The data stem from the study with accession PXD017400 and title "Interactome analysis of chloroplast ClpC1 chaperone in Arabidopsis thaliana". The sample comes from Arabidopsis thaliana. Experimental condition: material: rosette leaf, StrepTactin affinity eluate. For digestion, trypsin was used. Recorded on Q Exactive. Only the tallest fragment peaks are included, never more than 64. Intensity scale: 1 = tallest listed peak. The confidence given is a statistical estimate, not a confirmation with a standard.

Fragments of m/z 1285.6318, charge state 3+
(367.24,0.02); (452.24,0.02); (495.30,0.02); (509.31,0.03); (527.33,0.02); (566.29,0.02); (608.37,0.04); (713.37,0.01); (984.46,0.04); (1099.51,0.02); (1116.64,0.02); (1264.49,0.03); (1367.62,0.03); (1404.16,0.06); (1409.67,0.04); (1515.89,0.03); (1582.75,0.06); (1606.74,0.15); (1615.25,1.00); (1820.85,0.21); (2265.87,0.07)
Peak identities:
| m/z | ion |
|---|---|
| 566.29 | y(5) |
| 713.37 | y(6) |
| 1820.85 | y(16) |
| 984.46 | y(17)^2+ |
| 1615.25 | y(28)^2+ |
| 527.33 | b(5) |
| 1606.74 | y(28)-NH3^2+ |
| 509.31 | b(5)-H2O |
| 608.37 | b(6)-H2O |
Call: LAQITVPVNNPGNYKDYFPAASQFQQSYFNGFTK
Estimated confidence: weak, 60%